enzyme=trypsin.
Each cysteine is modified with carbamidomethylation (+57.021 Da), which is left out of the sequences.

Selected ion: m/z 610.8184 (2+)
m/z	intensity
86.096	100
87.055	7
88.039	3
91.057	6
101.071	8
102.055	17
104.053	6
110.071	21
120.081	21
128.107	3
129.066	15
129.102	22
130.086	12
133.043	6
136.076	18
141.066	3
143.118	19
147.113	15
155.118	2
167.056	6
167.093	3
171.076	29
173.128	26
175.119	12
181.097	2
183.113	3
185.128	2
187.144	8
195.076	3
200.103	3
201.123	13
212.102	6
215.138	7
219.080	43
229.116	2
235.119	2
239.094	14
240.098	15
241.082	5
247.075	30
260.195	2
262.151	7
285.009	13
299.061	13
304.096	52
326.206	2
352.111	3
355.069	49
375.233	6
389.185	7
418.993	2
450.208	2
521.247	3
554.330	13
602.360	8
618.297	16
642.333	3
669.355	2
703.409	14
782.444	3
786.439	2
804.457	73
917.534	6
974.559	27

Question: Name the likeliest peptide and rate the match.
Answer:
1) DMGITTNLISR	0.99

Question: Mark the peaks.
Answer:
mz,ion
86.096,Imm-L/I
87.055,Imm-N
88.039,a1+
104.053,Imm-M
173.128,IS-CO internal
175.119,y1+
183.113,IS-H2O internal
187.144,IT-CO internal
201.123,IS internal
215.138,IT internal
219.080,a2+
247.075,b2+
262.151,y2+
304.096,b3+
375.233,y3+
602.360,y5+
703.409,y6+
786.439,y7-H2O+
804.457,y7+
917.534,y8+
974.559,y9+

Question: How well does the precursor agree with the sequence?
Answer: From the calculated m/z, 610.8188, an error of -0.7 ppm follows.

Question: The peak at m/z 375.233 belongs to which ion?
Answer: m/z 375.233 is labelled y3+, which refers to the last 3 residues (ISR), charge 1+.

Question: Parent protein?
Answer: Glycosyltransferase family 25 protein (HG562_02805, A0AAE7PMS3, Helicobacter pylori), residues 71 to 81 (shared; other genes: 3).

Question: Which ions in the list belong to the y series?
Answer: y1, y2, y3, y5, y6, y7, y8 and y9.